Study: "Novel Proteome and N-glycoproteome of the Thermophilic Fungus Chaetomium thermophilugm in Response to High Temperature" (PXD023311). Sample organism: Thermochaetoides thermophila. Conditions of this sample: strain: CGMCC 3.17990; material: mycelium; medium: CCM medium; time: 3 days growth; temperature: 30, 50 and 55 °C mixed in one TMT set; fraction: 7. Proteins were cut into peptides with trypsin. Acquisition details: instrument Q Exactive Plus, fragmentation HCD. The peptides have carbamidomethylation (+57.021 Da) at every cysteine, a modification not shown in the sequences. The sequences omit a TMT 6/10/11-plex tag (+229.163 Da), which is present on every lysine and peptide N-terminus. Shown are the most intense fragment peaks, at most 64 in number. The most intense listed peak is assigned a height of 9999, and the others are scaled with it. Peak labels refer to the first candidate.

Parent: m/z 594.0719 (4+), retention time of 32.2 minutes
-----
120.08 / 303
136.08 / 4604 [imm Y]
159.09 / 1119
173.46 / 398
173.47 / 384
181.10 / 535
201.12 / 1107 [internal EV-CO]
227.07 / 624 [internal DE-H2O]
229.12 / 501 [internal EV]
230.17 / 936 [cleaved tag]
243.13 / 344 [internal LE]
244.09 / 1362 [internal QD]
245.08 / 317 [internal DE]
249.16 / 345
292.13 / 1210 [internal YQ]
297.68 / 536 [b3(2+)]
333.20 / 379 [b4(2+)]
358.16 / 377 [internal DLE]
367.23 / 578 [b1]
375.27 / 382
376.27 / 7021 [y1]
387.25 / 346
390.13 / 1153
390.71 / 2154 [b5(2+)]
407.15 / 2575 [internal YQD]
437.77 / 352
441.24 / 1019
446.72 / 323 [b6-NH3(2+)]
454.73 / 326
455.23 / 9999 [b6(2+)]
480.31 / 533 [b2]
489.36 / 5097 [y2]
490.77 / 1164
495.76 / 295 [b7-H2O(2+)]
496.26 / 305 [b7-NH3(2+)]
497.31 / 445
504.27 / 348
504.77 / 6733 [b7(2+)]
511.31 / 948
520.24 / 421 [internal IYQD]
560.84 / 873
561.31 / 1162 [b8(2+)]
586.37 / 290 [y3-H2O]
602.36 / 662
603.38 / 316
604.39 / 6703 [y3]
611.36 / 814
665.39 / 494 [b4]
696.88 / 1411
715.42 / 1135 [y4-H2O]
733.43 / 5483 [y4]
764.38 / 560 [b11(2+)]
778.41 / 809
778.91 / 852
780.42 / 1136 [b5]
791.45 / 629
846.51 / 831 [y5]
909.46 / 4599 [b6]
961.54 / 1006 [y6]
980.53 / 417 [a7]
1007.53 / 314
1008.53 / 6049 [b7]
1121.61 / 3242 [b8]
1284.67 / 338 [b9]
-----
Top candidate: HINADEVIYQDLEDLK (99%)
PTMs: only the fixed ones
Elemental formula: C100[13C]8H171N23[15N]2O34
Calculated mass: 2372.2629 Da
Precursor error: -1.9 ppm
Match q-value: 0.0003
Protein match: Amidophosphoribosyltransferase (CTHT_0062440, G0SE51)
Location: 439-454
Order taken from the database: none